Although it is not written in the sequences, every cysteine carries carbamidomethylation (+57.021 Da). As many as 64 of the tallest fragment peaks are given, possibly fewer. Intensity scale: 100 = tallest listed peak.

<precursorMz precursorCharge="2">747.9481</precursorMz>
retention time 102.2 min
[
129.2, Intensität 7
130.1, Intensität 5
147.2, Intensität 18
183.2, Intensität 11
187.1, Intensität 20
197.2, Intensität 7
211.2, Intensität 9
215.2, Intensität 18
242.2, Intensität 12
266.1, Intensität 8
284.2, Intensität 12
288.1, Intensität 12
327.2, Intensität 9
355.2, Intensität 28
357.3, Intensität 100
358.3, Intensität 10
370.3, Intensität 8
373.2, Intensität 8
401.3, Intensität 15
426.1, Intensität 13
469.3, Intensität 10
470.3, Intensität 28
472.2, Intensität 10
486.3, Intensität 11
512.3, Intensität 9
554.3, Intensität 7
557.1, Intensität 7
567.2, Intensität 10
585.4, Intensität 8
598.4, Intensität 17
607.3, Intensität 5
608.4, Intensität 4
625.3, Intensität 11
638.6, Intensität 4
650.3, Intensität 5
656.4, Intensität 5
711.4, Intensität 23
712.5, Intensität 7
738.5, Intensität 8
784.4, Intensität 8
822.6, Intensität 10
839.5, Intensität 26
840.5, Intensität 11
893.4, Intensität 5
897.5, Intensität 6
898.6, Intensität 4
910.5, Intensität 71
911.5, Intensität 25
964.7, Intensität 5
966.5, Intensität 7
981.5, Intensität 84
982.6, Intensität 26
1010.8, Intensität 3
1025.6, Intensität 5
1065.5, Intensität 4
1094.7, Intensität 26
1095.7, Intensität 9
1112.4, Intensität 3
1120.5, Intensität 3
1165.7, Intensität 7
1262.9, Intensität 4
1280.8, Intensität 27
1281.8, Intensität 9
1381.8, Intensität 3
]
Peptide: LTS[Formyl]ALAAQLQIPIK
Certainty: 80%
Alternative assignments: none in contention
Fragment annotation: 129.2 y1-H2O, 147.2 y1, 187.1 a2, 197.2 b2-H2O, 215.2 b2, 242.2 y2-H2O, 357.3 y3, 358.3 y3 isotope, 373.2 a4, 401.3 b4, 470.3 y4, 486.3 a5, 567.2 b6-H2O, 585.4 b6, 598.4 y5, 656.4 b7, 711.4 y6, 712.5 y6 isotope, 784.4 b8, 839.5 y7, 840.5 y7 isotope, 897.5 b9, 898.6 b9 isotope, 910.5 y8, 911.5 y8 isotope, 964.7 y9-NH3, 981.5 y9, 982.6 y9 isotope, 1025.6 b10, 1094.7 y10, 1095.7 y10 isotope, 1165.7 y11, 1262.9 y12-H2O, 1280.8 y12, 1281.8 y12 isotope, 1381.8 y13

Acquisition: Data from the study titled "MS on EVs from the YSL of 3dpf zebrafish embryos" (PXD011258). Species: Danio rerio. Experimental condition: material: extracellular vesicles. The digestion used trypsin. Peptides were fragmented with HCD and the spectra were recorded on LTQ Orbitrap. Expect fragment mass errors of up to 0.5 m/z.